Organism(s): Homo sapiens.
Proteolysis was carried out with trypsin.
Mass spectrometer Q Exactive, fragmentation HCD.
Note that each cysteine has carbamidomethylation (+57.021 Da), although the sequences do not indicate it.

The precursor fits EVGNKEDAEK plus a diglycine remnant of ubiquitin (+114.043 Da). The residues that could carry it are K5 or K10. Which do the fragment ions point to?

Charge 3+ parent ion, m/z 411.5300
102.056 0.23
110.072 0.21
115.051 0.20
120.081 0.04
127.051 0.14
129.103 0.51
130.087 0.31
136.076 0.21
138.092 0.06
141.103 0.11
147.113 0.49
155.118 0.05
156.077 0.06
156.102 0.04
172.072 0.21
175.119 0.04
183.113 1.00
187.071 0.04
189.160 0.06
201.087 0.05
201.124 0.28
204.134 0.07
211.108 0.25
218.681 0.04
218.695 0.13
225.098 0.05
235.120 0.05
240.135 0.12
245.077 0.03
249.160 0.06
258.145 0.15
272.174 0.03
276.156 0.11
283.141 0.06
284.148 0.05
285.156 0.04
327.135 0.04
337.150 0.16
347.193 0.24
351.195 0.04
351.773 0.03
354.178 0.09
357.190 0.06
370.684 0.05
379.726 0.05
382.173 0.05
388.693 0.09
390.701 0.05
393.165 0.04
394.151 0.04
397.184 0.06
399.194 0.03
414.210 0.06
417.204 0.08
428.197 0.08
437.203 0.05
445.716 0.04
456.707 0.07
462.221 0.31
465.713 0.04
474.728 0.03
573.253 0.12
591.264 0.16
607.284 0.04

The evidence from y1 at 147.113, y3 at 347.193 and y4 at 462.221 fits K5 and not K10. The modified site is K5, giving EVGNK[+114.0429]EDAEK.

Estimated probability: 0.99
Ions assigned: 102.056 [a1], 129.103 [y1-18], 130.087 [y1-17], 147.113 [y1], 201.124 [a2], 211.108 [b2-18], 258.145 [a3], 276.156 [y2], 347.193 [y3], 382.173 [b4-18], 414.210 [int. GNK[+114.0429]], 417.204 [y6(2+)], 462.221 [y4], 465.713 [y7-17(2+)], 573.253 [y5-18], 591.264 [y5]